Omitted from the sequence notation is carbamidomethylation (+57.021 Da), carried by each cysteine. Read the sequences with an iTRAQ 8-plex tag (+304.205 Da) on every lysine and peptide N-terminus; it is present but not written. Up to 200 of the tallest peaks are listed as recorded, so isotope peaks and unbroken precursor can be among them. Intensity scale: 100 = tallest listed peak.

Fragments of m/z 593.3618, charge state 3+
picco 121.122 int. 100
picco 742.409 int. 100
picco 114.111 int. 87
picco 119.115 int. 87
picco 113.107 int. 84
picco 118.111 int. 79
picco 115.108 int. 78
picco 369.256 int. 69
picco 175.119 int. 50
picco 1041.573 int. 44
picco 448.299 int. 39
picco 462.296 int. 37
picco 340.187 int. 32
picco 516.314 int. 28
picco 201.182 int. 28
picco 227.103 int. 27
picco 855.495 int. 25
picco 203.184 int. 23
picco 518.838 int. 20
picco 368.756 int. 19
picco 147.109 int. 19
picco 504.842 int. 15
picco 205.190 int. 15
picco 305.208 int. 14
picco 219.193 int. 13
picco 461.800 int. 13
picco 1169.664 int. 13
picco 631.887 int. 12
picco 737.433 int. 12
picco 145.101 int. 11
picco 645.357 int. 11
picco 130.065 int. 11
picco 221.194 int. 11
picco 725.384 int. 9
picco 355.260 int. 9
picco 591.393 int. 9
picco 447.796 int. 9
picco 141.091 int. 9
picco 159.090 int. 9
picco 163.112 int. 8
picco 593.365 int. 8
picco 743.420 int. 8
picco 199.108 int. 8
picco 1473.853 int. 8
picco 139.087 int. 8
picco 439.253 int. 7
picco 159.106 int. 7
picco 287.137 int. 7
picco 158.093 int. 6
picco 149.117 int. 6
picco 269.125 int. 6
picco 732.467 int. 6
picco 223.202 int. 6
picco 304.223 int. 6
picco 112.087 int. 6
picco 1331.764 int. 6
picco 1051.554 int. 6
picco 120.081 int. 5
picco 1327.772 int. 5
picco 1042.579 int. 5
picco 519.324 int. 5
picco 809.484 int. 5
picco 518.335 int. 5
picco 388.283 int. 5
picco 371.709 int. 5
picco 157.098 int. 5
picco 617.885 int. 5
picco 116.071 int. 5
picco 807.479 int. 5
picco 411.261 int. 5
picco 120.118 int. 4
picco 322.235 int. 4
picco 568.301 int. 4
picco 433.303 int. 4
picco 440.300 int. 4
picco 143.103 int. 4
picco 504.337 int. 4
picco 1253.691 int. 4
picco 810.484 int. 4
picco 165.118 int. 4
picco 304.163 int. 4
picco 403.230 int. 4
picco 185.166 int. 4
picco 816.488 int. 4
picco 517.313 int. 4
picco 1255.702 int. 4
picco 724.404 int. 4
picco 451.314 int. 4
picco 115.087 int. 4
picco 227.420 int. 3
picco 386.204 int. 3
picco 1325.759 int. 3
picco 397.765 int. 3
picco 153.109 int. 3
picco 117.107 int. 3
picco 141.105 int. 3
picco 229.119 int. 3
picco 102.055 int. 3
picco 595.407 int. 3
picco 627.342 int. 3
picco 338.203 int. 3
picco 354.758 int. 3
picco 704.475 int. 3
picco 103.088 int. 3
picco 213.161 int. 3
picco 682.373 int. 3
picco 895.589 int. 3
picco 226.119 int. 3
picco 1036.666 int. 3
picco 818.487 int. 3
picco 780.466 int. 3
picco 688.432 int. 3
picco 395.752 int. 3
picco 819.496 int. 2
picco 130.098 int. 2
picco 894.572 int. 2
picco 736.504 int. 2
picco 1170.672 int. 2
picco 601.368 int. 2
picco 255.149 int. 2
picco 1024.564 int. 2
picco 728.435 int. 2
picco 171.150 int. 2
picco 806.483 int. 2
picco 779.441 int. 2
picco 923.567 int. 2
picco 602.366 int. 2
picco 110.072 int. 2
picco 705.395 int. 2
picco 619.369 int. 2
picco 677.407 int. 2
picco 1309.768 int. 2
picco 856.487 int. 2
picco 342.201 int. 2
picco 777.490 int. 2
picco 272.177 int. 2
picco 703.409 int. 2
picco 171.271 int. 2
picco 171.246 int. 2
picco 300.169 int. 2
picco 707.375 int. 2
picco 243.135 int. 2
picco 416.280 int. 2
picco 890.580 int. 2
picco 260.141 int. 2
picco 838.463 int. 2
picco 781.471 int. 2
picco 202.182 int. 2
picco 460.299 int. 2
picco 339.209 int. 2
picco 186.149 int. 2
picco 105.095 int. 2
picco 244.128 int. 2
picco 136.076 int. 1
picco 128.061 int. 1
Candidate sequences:
1) KWLPELVER: confident, 99%
Mods: only the fixed ones | Calculated monoisotopic mass: 1777.0712 Da | Precursor mass error: -4.3 ppm | Explained intensity: 65% | Bond coverage: 8 of 8 | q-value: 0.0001 | Protein match: Methylmalonate-semialdehyde/malonate-semialdehyde dehydrogenase [acylating], mitochondrial (ALDH6A1, A0A452EAJ9) | Residues: 331-339 | Neutral mass: 1777.064 Da
Ions assigned: tag reporter 121.12, y6 742.41, tag reporter 114.11, tag reporter 119.12, tag reporter 113.11, tag reporter 118.11, tag reporter 115.11, b1²⁺ 369.26, y1 175.12, y8 1041.57, b2²⁺ 462.30, int. LPE 340.19, y4 516.31, int. PE 227.10, y7 855.50, b3²⁺ 518.84, b5²⁺ 631.89, y5 645.36, y6-NH3 725.38, imm(W) 159.09, p³⁺ 593.37, int. PE-CO 199.11, int. PELV 439.25, y2-NH3 287.14, y1-NH3 158.09, imm(R-NH3) 112.09, y8 isotope 1042.58, y6²⁺ 371.71, tag reporter 120.12, int. PELVE 568.30, y2 304.16, y3 403.23, int. LV-CO 185.17, y4 isotope 517.31, y6-H2O 724.40, y3-NH3 386.20, tag reporter 117.11, int. VE 229.12, imm(E) 102.06, y5-H2O 627.34, int. LV 213.16, a2 895.59, b3 1036.67, b6²⁺ 688.43, int. ELV 342.20, int. WL-CO 272.18, int. WL 300.17, int. EL 243.14, y7-NH3 838.46

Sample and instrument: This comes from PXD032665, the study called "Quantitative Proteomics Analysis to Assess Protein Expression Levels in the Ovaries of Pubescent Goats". Organism of origin: Capra hircus. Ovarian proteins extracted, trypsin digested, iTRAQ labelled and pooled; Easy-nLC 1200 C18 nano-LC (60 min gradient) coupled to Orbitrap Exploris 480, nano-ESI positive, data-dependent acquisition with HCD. Sample conditions: strain: Anhui white goat; material: ovary; itraq mix: prepubertal and pubertal ovaries. The digest was prepared with trypsin.